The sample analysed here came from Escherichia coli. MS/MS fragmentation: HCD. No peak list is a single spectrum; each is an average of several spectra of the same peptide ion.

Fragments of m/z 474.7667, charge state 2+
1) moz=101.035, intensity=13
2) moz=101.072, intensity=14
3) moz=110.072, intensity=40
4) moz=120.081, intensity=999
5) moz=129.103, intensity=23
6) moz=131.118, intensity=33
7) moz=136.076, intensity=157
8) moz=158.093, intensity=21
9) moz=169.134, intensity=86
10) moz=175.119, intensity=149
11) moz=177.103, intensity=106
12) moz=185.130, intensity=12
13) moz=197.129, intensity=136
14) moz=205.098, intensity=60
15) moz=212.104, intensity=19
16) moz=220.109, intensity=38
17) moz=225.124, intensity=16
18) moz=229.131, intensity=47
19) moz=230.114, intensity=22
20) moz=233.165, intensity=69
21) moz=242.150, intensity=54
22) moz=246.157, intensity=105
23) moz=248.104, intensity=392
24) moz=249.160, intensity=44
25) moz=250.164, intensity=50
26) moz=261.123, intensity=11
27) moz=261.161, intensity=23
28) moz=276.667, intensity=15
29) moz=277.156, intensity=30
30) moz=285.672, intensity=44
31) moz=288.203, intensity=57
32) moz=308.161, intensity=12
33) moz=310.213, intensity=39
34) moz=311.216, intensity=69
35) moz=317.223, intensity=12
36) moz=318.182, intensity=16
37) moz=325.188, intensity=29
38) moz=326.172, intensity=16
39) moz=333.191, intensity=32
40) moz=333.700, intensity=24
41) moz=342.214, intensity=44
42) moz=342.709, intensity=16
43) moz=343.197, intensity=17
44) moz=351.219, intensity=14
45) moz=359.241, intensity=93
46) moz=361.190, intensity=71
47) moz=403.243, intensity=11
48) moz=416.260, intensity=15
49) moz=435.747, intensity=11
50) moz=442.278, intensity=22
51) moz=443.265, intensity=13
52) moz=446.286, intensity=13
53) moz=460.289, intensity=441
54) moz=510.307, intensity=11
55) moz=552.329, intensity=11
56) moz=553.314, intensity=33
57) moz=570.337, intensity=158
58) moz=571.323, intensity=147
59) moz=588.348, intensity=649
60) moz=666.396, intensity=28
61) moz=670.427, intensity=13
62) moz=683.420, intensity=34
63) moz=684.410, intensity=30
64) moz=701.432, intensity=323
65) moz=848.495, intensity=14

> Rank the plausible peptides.
(carb)-GFLQTLAR
Confidence: 99%

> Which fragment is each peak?
101.035 -> b1; 101.072 -> imm Q; 120.081 -> imm F; 158.093 -> y1-NH3; 175.119 -> y1; 185.130 -> internal LA; 212.104 -> internal QT-H2O; 220.109 -> a2; 229.131 -> y2-NH3; 230.114 -> internal QT; 233.165 -> internal FL-CO; 242.150 -> internal LQ; 246.157 -> y2; 248.104 -> b2; 261.161 -> internal FL; 285.672 -> y5-H2O 2+; 325.188 -> internal LQT-H2O; 333.191 -> a3; 342.214 -> y3-NH3; 342.709 -> y6-NH3 2+; 343.197 -> internal LQT; 351.219 -> y6 2+; 359.241 -> y3; 361.190 -> b3; 442.278 -> y4-H2O; 443.265 -> y4-NH3; 460.289 -> y4; 570.337 -> y5-H2O; 571.323 -> y5-NH3; 588.348 -> y5; 683.420 -> y6-H2O; 684.410 -> y6-NH3; 701.432 -> y6; 848.495 -> y7

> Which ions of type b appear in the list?
b1, b2 and b3.

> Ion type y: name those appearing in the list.
y1, y2, y3, y4, y5, y6 and y7.

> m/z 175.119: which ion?
m/z 175.119 is labelled y1, which refers to the last residue (R), charge 1+.

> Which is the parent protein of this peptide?
Valine--tRNA ligase (valS, P07118), residues 842 to 849.